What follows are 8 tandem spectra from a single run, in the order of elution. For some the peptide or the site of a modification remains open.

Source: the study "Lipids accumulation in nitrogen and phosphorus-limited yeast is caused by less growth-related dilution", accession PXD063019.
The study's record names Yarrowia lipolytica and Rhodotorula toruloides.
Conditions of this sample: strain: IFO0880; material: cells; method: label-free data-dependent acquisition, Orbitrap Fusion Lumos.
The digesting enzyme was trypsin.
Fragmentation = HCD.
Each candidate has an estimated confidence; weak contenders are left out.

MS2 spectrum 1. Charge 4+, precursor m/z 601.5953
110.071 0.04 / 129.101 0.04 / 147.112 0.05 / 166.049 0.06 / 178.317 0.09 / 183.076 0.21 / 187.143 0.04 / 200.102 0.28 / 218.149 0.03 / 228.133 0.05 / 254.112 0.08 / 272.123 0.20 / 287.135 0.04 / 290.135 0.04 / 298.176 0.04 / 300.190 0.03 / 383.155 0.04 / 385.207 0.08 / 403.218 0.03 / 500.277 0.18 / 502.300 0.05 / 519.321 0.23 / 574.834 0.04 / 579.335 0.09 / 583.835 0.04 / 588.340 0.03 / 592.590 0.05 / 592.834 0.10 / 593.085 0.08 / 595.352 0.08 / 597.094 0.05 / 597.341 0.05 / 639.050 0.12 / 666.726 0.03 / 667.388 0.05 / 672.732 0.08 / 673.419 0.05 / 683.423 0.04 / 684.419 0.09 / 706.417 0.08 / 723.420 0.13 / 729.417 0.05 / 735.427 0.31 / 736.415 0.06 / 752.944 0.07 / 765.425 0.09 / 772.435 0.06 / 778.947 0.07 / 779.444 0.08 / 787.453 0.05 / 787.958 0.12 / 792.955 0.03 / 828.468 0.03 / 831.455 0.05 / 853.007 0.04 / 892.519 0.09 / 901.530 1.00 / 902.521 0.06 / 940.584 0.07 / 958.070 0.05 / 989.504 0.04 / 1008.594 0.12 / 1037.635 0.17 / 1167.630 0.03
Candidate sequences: {"AQSTTIPSLHTTKPPGISALALAK": "confident"}
Peak assignments: 110.071 is immonium H, 129.101 is y1-H2O, 147.112 is y1, 183.076 is b2-NH3, 200.102 is b2, 218.149 is y2, 272.123 is internal STT-H2O, 287.135 is b3, 290.135 is internal STT, 298.176 is internal IPS, 403.218 is internal STTI, 502.300 is y15³⁺, 519.321 is y11²⁺, 583.835 is y23⁴⁺, 597.094 is p-H2O⁴⁺, 597.341 is p-NH3⁴⁺, 639.050 is y19³⁺, 672.732 is y20³⁺, 673.419 is y7, 684.419 is y14²⁺, 706.417 is y21³⁺, 729.417 is b22³⁺, 735.427 is y22³⁺, 752.944 is y15²⁺, 853.007 is y17²⁺, 892.519 is y18-H2O²⁺, 901.530 is y18²⁺, 940.584 is y10, 958.070 is y19²⁺, 1008.594 is y20²⁺, 1037.635 is y11

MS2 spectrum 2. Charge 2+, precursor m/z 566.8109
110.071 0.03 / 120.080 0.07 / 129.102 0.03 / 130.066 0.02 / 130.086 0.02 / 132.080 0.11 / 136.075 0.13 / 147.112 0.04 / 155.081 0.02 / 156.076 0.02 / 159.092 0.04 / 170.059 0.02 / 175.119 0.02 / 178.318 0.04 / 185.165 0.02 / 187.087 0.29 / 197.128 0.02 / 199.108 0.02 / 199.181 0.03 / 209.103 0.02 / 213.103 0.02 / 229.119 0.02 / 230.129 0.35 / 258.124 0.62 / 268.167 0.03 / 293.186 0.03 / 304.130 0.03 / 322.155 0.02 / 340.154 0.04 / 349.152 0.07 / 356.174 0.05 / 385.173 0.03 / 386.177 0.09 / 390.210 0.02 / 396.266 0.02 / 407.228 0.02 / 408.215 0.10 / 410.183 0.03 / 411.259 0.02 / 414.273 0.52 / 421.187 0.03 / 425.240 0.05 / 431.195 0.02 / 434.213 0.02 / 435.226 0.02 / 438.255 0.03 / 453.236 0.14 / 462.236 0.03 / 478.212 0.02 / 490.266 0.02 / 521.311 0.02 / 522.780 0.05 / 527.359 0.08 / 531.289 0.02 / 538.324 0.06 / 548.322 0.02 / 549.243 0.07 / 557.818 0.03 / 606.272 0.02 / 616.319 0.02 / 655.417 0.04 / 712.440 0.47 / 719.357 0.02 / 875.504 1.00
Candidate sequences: {"AWYGQIPGLK": "confident"}
Peak assignments: 129.102 is y1-H2O, 130.086 is y1-NH3, 136.075 is immonium Y, 147.112 is y1, 155.081 is internal PG, 159.092 is immonium W, 230.129 is a2, 258.124 is b2, 268.167 is internal IPG, 349.152 is internal YGQ, 414.273 is y4, 421.187 is b3, 438.255 is y8²⁺, 462.236 is internal YGQI, 478.212 is b4, 522.780 is y9-NH3²⁺, 527.359 is y5, 531.289 is y9²⁺, 606.272 is b5, 655.417 is y6, 712.440 is y7, 719.357 is b6, 875.504 is y8

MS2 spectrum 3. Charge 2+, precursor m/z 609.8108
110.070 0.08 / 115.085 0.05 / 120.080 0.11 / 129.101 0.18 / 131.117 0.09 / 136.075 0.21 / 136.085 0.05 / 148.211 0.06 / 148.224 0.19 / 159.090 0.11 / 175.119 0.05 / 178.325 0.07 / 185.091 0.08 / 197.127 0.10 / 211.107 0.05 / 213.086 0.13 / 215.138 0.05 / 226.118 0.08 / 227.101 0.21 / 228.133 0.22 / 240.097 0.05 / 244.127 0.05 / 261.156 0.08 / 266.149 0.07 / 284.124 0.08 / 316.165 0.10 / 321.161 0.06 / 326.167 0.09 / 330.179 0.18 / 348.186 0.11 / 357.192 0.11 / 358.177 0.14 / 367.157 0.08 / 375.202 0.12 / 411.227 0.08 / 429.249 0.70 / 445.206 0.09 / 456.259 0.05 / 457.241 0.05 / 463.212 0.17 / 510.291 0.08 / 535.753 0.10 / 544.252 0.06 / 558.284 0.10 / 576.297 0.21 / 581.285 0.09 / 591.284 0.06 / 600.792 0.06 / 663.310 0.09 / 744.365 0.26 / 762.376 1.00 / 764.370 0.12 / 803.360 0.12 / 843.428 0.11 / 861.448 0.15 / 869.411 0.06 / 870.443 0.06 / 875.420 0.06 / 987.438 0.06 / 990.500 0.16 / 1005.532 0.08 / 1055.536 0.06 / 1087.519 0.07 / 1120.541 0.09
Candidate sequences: {"IN[-17.0265]FVWIDSNK": "tentative"}
Peak assignments: 120.080 is immonium F, 129.101 is y1-H2O, 159.090 is immonium W, 211.107 is b2, 244.127 is y2-NH3, 261.156 is y2, 330.179 is a3, 348.186 is y3, 358.177 is b3, 429.249 is a4, 445.206 is y4-H2O, 457.241 is b4, 463.212 is y4, 558.284 is y5-H2O, 576.297 is y5, 744.365 is y6-H2O, 762.376 is y6, 843.428 is y7-H2O, 861.448 is y7, 990.500 is y8-H2O, 1087.519 is y9-H2O

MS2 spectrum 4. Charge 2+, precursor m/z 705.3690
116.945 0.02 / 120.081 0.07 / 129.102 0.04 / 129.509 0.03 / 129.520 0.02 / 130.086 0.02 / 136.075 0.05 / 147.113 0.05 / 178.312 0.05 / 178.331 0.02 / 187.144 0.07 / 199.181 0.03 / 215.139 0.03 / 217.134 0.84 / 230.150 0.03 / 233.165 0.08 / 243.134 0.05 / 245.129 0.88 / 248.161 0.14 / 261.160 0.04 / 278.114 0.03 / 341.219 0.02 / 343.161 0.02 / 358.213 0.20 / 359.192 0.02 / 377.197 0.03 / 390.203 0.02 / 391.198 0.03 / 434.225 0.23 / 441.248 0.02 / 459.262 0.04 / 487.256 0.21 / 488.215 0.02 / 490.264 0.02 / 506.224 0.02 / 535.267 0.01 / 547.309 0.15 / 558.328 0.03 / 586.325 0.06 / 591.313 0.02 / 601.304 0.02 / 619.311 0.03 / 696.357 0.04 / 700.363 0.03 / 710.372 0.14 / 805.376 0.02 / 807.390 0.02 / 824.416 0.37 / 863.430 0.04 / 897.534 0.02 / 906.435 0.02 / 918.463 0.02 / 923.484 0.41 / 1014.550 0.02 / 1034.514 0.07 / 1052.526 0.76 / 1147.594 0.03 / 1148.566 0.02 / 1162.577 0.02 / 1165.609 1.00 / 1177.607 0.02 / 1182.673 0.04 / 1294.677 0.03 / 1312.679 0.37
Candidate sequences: {"PFIEVNYLGETK": "confident"}
Peak assignments: 120.081 is immonium F, 129.102 is y1-H2O, 130.086 is y1-NH3, 136.075 is immonium Y, 147.113 is y1, 215.139 is internal IE-CO, 217.134 is a2, 230.150 is y2-H2O, 233.165 is internal FI-CO, 243.134 is internal IE, 245.129 is b2, 248.161 is y2, 261.160 is internal FI, 278.114 is internal NY, 343.161 is internal EVN, 358.213 is b3, 359.192 is y3-H2O, 390.203 is internal FIE, 391.198 is internal NYL, 434.225 is y4, 459.262 is a4, 487.256 is b4, 490.264 is internal VNYL, 506.224 is internal EVNY, 547.309 is y5, 558.328 is a5, 586.325 is b5, 700.363 is b6, 710.372 is y6, 807.390 is y7-NH3, 824.416 is y7, 863.430 is b7, 923.484 is y8, 1034.514 is y9-H2O, 1052.526 is y9, 1147.594 is y10-H2O, 1162.577 is b10, 1165.609 is y10, 1294.677 is y11-H2O, 1312.679 is y11

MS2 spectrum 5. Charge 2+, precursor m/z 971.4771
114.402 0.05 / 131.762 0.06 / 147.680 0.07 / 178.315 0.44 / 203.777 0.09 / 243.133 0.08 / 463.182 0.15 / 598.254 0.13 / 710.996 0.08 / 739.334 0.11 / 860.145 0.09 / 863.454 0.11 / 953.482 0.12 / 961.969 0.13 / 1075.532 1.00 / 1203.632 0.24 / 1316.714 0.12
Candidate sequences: {"PSYDYLKPDQINWFR": "fairly confident"}
Peak assignments: 463.182 is b4, 739.334 is b6, 863.454 is y6, 1075.532 is y8, 1203.632 is y9, 1316.714 is y10

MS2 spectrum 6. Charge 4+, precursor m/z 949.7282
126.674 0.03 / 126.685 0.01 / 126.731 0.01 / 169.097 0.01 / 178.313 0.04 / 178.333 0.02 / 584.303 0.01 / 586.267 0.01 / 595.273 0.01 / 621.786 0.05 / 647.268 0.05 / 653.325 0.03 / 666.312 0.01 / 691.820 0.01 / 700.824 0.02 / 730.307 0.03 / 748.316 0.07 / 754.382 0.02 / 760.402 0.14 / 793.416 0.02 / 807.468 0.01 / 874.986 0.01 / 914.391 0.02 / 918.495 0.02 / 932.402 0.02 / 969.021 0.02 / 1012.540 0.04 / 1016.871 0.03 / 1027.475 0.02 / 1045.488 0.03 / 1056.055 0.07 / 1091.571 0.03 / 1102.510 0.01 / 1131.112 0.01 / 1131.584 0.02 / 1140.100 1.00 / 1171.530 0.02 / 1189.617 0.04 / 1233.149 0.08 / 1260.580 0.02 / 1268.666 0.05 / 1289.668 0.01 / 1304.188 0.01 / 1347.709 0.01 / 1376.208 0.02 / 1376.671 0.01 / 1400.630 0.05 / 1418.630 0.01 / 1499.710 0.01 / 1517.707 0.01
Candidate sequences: {"PDASFETPSIGSAASVPASSTSSSSRPSNIILWVHPR": "fairly confident"}
From protein: P-loop containing nucleoside triphosphate hydrolase protein (FGENESH: predicted gene_2.154, A0A0K3C5Z9)
Protein's organism: Rhodotorula toruloides
Peak assignments: 169.097 is internal PA, 647.268 is b6, 730.307 is b7-H2O, 748.316 is b7, 760.402 is y21³⁺, 793.416 is y22³⁺, 807.468 is y6, 874.986 is y15²⁺, 914.391 is b9-H2O, 918.495 is y16²⁺, 932.402 is b9, 969.021 is y17²⁺, 1012.540 is y18²⁺, 1016.871 is y30³⁺, 1027.475 is b10-H2O, 1045.488 is b10, 1056.055 is y19²⁺, 1091.571 is y20²⁺, 1102.510 is b11, 1131.584 is y21-NH3²⁺, 1140.100 is y21²⁺, 1171.530 is b12-H2O, 1189.617 is y22²⁺, 1233.149 is y23²⁺, 1260.580 is b13, 1268.666 is y24²⁺, 1304.188 is y25²⁺, 1347.709 is y26²⁺, 1376.208 is y27²⁺, 1400.630 is b15-H2O, 1418.630 is b15, 1499.710 is b16-H2O, 1517.707 is b16

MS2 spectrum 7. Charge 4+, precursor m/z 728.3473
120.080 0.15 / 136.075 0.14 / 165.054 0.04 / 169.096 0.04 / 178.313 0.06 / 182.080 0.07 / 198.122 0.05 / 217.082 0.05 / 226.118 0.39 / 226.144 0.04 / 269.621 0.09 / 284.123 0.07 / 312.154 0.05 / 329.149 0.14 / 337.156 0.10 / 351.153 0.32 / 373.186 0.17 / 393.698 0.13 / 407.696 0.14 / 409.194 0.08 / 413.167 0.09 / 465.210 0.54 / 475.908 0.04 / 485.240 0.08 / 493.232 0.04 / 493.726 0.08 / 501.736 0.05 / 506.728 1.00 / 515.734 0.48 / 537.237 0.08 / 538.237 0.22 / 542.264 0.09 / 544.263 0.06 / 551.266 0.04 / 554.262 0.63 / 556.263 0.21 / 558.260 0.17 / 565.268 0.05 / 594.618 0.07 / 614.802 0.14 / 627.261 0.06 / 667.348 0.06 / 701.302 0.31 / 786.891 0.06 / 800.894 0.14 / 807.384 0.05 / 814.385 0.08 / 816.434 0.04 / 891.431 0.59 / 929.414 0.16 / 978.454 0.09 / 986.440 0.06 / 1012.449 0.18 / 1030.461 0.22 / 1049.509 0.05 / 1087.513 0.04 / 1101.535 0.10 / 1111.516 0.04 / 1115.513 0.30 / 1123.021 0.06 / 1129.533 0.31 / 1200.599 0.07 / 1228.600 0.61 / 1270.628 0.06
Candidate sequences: {"RDHEYIDTVPADEVDTHLHIPQFY": "confident"}
Peak assignments: 120.080 is immonium F, 136.075 is immonium Y, 169.096 is internal PA, 182.080 is y1, 198.122 is internal PQ-CO, 217.082 is internal DT, 226.118 is internal PQ, 269.621 is b4²⁺, 284.123 is internal PAD, 329.149 is y2, 351.153 is b5²⁺, 373.186 is internal PQF, 407.696 is b6²⁺, 409.194 is b3, 413.167 is internal PADE, 465.210 is b7²⁺, 493.232 is internal YIDT, 506.728 is b8-H2O²⁺, 515.734 is b8²⁺, 537.237 is y4-NH3, 538.237 is b4, 554.262 is y4, 556.263 is b9-H2O²⁺, 565.268 is b9²⁺, 594.618 is y15³⁺, 627.261 is internal PADEVD, 667.348 is y5, 701.302 is b5, 807.384 is y13²⁺, 814.385 is b6, 891.431 is y15²⁺, 929.414 is b7, 1012.449 is b8-H2O, 1030.461 is b8, 1101.535 is a9, 1111.516 is b9-H2O, 1129.533 is b9, 1270.628 is y10

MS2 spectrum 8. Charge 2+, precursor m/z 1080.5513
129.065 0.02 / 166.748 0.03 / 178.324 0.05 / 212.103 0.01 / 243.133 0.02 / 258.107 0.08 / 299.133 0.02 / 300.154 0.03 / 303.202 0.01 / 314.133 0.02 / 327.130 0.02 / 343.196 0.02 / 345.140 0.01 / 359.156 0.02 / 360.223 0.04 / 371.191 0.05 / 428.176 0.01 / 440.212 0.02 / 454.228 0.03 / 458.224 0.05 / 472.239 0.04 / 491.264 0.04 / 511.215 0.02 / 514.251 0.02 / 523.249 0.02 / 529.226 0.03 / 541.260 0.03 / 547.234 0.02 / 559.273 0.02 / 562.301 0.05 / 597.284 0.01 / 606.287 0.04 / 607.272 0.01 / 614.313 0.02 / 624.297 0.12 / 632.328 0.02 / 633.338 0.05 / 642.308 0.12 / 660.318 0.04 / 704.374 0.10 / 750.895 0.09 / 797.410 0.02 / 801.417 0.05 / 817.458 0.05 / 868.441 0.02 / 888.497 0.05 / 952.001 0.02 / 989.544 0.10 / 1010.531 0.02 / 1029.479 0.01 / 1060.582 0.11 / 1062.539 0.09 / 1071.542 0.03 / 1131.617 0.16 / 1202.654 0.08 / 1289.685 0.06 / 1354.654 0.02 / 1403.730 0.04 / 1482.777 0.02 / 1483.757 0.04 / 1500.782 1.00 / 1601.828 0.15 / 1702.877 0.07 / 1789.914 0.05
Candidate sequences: {"AGELSTTPNSAAATAIAAAMGGVK": "confident"}
Peak assignments: 129.065 is b2, 212.103 is internal PN, 243.133 is internal EL, 258.107 is b3, 299.133 is internal PNS, 300.154 is internal GEL, 303.202 is y3, 343.196 is y4-NH3, 360.223 is y4, 371.191 is b4, 440.212 is b5-H2O, 458.224 is b5, 491.264 is y5, 541.260 is b6-H2O, 559.273 is b6, 562.301 is y6, 632.328 is a7, 633.338 is y7, 642.308 is b7-H2O, 660.318 is b7, 704.374 is y8, 750.895 is y17²⁺, 801.417 is y18²⁺, 817.458 is y9, 888.497 is y10, 952.001 is y21²⁺, 989.544 is y11, 1029.479 is b11, 1060.582 is y12, 1071.542 is p-H2O²⁺, 1131.617 is y13, 1202.654 is y14, 1289.685 is y15, 1403.730 is y16, 1482.777 is y17-H2O, 1483.757 is y17-NH3, 1500.782 is y17, 1601.828 is y18, 1702.877 is y19, 1789.914 is y20